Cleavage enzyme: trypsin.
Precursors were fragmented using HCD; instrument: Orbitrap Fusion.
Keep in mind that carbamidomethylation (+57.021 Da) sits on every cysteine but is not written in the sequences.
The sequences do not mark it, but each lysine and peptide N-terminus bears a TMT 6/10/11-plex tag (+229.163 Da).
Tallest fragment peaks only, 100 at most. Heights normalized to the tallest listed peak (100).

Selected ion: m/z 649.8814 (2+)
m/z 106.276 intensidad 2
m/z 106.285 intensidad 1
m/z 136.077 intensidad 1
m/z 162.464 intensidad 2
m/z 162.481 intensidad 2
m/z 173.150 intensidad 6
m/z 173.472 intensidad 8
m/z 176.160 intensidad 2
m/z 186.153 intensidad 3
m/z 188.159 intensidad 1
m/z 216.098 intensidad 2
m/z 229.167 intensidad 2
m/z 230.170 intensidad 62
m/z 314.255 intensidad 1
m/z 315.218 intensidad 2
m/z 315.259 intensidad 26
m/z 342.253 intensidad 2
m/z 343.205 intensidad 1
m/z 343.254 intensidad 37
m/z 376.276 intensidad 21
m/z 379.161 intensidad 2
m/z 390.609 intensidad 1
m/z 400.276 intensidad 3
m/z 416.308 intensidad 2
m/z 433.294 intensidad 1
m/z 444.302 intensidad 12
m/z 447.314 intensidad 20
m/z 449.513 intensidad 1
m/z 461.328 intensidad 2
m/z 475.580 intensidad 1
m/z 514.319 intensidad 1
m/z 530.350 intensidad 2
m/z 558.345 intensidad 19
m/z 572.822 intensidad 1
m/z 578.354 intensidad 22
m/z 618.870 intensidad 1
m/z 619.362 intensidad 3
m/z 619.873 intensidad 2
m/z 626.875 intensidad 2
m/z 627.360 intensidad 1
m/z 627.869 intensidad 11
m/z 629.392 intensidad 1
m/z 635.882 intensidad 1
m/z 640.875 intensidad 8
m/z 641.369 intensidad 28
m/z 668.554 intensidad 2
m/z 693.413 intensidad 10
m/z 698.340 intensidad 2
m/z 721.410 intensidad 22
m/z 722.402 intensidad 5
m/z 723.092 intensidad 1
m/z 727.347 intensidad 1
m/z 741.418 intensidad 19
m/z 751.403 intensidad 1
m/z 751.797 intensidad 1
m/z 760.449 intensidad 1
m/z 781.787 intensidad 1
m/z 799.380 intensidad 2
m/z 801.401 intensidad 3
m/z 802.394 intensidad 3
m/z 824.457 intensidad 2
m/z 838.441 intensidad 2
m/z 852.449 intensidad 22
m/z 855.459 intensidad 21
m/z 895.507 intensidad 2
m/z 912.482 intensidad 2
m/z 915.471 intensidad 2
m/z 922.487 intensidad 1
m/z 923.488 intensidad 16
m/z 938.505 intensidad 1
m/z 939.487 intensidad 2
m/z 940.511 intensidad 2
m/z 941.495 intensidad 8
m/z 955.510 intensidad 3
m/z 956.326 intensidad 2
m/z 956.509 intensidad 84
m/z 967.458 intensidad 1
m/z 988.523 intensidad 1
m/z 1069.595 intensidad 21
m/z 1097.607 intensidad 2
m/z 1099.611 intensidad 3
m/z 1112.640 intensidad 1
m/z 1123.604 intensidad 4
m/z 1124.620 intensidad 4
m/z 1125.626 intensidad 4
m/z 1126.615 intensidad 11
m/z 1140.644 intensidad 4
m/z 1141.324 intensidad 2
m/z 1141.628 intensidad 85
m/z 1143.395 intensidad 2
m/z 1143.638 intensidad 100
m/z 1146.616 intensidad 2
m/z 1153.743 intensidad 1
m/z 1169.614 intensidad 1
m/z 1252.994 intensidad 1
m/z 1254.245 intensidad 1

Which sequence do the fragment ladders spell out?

The 2+ precursor at m/z 649.8814 corresponds to a neutral mass of 1297.748 Da.

The y-ion series, read from the C-terminus, with a start of 19.018 (water plus a proton):
y1 376.276: +357.258 = K(+229.16)
y2 447.314: +71.038 = A
y3 578.354: +131.040 = M
y4 741.418: +163.064 = Y
y5 855.459: +114.041 = N
y6 956.509: +101.050 = T
Beyond the last y ion, up to the whole peptide (MH+): 342.25 = L/I with the terminal +229.16

From a start of one proton (1.007), the b ions read from the N-terminal end:
b1 343.254: +342.247 = L/I with the terminal +229.16
b2 444.302: +101.048 = T
b3 558.345: +114.043 = N
b4 721.410: +163.065 = Y
b5 852.449: +131.039 = M
b6 923.488: +71.039 = A
The whole peptide (MH+ - H2O) lies 357.26 above the last b ion, matching K(+229.16)

matched_peptide = ITNYMAK; calculated_mass = 1297.747 Da. Telling L from I takes more than these masses.

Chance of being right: 99%
Fragment annotation: 376.276 (y1+), 447.314 (y2+), 578.354 (y3+), 741.418 (y4+), 855.459 (y5+), 956.509 (y6+), 343.254 (b1+), 444.302 (b2+), 558.345 (b3+), 721.410 (b4+), 852.449 (b5+), 923.488 (b6+), 838.441 (y5-NH3+), 938.505 (y6-H2O+), 939.487 (y6-NH3+), 315.259 (a1+), 416.308 (a2+), 530.350 (a3+), 693.413 (a4+), 824.457 (a5+), 640.875 (precursor-H2O++), 641.369 (precursor-NH3++), 216.098 (int TN), 379.161 (int TNY), 136.077 (Y immonium), 230.170 (whole tag)